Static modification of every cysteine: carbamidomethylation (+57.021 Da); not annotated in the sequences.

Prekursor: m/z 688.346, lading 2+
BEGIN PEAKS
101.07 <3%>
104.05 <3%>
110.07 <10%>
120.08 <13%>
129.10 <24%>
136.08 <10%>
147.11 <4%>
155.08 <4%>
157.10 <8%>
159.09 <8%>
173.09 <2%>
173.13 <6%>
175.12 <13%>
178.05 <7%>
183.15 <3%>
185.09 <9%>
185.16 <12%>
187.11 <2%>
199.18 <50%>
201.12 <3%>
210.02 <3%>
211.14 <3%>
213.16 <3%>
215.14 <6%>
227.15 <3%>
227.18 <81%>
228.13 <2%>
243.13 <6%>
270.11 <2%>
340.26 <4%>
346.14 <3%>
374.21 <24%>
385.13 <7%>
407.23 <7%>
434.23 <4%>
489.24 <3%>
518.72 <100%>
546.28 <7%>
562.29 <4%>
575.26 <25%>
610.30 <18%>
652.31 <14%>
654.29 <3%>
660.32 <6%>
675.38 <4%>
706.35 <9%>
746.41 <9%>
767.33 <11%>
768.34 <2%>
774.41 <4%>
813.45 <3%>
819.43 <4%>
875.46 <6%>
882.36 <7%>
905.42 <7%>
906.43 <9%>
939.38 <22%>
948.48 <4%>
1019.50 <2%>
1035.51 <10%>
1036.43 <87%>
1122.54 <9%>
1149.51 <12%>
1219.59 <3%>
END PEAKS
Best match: LILPGDDYDGAAR (prob. 0.99)
Mods: none; Share of listed intensity explained: 64%; Bonds covered: 9 of 12; Protein: DUF1015 domain-containing protein (FRAAL5189, Q0RFB7); Residues: 64-76; Precursor neutral mass: 1374.677 Da
Fragment ions: 136.08 = imm. Y, 155.08 = internal PG, 175.12 = y1, 183.15 = internal LP-CO, 199.18 = a2, 211.14 = internal LP, 227.18 = b2, 270.11 = internal PGD, 340.26 = b3, 374.21 = y4, 385.13 = internal PGDD, 489.24 = y5, 518.72 = y10++, 575.26 = y11++, 652.31 = y6, 767.33 = y7, 882.36 = y8, 939.38 = y9, 1036.43 = y10, 1149.51 = y11

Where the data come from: The specimen is from Frankia alni. Proteins were cut into peptides with trypsin. Instrument used: Q Exactive HF.